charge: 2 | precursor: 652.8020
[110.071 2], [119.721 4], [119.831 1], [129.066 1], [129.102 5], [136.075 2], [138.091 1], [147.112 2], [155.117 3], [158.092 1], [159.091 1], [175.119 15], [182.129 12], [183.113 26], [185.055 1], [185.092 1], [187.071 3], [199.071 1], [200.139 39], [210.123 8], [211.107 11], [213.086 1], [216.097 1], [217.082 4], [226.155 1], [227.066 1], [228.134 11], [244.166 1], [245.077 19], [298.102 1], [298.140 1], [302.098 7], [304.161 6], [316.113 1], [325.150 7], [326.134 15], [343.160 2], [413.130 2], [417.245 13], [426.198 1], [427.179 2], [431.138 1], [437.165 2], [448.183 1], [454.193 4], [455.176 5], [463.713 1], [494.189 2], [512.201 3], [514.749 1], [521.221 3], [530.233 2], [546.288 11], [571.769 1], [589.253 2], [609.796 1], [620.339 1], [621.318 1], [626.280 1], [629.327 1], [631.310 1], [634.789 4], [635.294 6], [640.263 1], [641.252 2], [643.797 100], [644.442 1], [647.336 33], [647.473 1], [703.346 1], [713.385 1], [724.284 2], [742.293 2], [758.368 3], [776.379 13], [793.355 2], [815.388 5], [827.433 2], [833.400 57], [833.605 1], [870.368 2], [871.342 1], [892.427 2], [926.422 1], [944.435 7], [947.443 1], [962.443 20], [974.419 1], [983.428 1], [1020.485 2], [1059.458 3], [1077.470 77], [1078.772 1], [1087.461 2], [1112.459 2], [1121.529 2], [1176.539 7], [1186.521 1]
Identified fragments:
m/z 175.119: y1+
m/z 304.161: y2+
m/z 417.245: y3+
m/z 546.288: y4+
m/z 647.336: y5+
m/z 776.379: y6+
m/z 833.400: y7+
m/z 962.443: y8+
m/z 1077.470: y9+
m/z 1176.539: y10+
m/z 228.134: b2+
m/z 343.160: b3+
m/z 158.092: y1-NH3+
m/z 629.327: y5-H2O+
m/z 758.368: y6-H2O+
m/z 815.388: y7-H2O+
m/z 944.435: y8-H2O+
m/z 1059.458: y9-H2O+
m/z 530.233: y9-H2O++
m/z 210.123: b2-H2O+
m/z 211.107: b2-NH3+
m/z 325.150: b3-H2O+
m/z 326.134: b3-NH3+
m/z 454.193: b4-H2O+
m/z 455.176: b4-NH3+
m/z 512.201: b5-NH3+
m/z 640.263: b6-H2O+
m/z 742.293: b7-NH3+
m/z 983.428: b9-H2O+
m/z 200.139: a2+
m/z 643.797: precursor-H2O++
m/z 187.071: internal-EG
m/z 217.082: internal-DE-CO
m/z 227.066: internal-DE-H2O
m/z 245.077: internal-DE
m/z 298.102: internal-EGE-H2O
m/z 302.098: internal-DEG
m/z 316.113: internal-EGE
m/z 431.138: internal-DEGE
Call: QVDEGETELER
Certainty: 0.99
Elemental formula: C52H85N15O24
Monoisotopic mass: 1303.5892 Da
Mass error: +0.2 ppm
Bond coverage: 10 of 10
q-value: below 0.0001

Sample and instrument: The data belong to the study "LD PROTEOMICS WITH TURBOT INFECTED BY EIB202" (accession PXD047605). The sample under study is from Scophthalmus maximus. Proteolytic enzyme: trypsin. The measurements used Q Exactive HF as the mass spectrometer and HCD for fragmentation.